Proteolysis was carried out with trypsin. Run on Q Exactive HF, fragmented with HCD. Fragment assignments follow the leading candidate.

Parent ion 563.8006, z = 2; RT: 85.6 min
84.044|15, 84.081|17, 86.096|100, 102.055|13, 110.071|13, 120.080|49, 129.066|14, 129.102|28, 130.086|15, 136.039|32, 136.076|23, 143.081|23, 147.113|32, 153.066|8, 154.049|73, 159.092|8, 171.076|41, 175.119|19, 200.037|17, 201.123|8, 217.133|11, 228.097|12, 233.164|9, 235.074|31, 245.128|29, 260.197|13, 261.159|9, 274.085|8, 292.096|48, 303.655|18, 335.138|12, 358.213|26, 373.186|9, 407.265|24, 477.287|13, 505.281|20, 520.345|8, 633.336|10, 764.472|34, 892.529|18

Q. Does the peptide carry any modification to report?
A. Affirmative: oxidation on M2.

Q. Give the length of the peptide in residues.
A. Its length is 10 residues.

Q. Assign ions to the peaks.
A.
147.113: y1
260.197: y2
407.265: y3
520.345: y4
764.472: y6
892.529: y8
235.074: b2
292.096: b3
129.102: y1-H2O
130.086: y1-NH3
171.076: b2-CH4SO
228.097: b3-CH4SO
274.085: b3-H2O
129.066: GA internal
217.133: PF-CO internal
233.164: FI-CO internal
245.128: PF internal
261.159: FI internal
358.213: PFI internal
373.186: GAPF internal
505.281: PFIF internal
84.081: immonium K-NH3
86.096: immonium L/I
120.080: immonium F

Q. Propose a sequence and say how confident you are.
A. SM(ox)GAPFIFIK, probability 99%

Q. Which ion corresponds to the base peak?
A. The signal at m/z 86.096 is annotated immonium L/I: the immonium ion of leucine or isoleucine.